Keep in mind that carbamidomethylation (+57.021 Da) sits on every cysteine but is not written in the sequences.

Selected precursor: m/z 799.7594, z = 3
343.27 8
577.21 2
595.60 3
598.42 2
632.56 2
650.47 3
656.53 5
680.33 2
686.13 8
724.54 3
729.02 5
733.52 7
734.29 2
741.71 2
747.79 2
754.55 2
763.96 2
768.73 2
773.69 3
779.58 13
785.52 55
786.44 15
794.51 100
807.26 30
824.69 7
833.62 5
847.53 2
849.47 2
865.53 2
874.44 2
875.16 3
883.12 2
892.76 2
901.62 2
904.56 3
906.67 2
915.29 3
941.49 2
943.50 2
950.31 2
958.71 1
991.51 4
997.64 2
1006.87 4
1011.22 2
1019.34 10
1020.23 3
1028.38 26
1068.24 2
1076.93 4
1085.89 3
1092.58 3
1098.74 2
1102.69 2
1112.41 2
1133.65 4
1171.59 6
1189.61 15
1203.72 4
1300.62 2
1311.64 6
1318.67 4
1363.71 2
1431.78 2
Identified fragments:
  785.52 b7
  807.26 y13²⁺
  1028.38 y17²⁺
  786.44 b7 iso1
  779.58 y6
  1019.34 y17-H2O²⁺
  343.27 b3
  729.02 y12²⁺
  1203.72 y10
  1085.89 y18²⁺
  915.29 y15²⁺
  650.47 y5
  1112.41 b19²⁺
Candidate peptides:
1. ARDPETDRPRPTLIEAIQYR | 99%
Theoretical neutral mass: 2396.2561 Da | Precursor error: +0.1 ppm | Measured neutral mass: 2396.256 Da | Order not shown by the fragments: A1-R2, P4-E5, T6-D7, P9-R10, P11-I14, A16-Y19

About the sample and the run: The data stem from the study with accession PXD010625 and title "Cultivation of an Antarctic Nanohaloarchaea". Recorded for this sample: run type: fraction series; organism: Candidatus Nanohaloarchaeum antarcticus with Halorubrum lacusprofundi (enrichment co-culture); material: cells (whole cell protein extract); extract: SDS-PAGE gel slice, in-gel trypsin digest; fraction: gel slice below 52 kDa. Proteins were digested with trypsin. These spectra were measured on Orbitrap Fusion Lumos. Expect fragment mass errors of up to 0.5 m/z.